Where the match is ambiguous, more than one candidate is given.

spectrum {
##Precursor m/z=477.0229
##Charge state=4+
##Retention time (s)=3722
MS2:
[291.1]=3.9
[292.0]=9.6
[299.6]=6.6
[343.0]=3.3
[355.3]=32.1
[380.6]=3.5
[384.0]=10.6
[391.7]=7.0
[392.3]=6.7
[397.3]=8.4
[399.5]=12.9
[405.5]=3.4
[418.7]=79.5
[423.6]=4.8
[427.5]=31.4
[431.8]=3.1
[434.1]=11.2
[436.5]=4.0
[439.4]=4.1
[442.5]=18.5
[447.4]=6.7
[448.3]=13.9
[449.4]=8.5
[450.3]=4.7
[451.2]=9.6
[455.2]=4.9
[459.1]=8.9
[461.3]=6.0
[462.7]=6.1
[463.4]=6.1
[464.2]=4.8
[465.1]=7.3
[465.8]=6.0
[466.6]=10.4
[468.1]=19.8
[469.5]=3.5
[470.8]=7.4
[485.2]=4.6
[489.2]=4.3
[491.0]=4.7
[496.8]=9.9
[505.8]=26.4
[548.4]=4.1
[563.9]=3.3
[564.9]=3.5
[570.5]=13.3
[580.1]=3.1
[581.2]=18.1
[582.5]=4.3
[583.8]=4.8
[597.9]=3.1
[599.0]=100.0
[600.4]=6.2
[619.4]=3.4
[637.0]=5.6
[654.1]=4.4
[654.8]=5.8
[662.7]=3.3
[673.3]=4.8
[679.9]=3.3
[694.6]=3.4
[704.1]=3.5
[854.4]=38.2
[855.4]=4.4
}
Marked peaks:
355.3	b3^2
442.5	y9^3
448.3	y5^2 or b5^2
451.2	y1
505.8	y6^2 or b6^2
548.4	y2
570.5	y7^2
581.2	b2
599.0	y8^2
Possible identities:
#1 [+304.2071]-IYQGEDLPHPK[+304.2071], 0.99
Modified residues: a TMTpro tag on the N-terminus and a TMTpro tag on K11 | Error: -1.5 ppm | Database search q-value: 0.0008 | Protein match: Atlastin-3 (Atl3, Q91YH5) | Location: 331-341 | Taxon: Mus musculus | Residues the ladder does not order: I1-Y2, E5-H9

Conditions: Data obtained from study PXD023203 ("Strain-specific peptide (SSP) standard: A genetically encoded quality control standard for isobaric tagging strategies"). Sample organism: Mus musculus. Proteolysis was carried out with trypsin. The measurements used Orbitrap Eclipse as the mass spectrometer and CID for fragmentation. Fragment masses are of low resolution, good to about 0.5 m/z.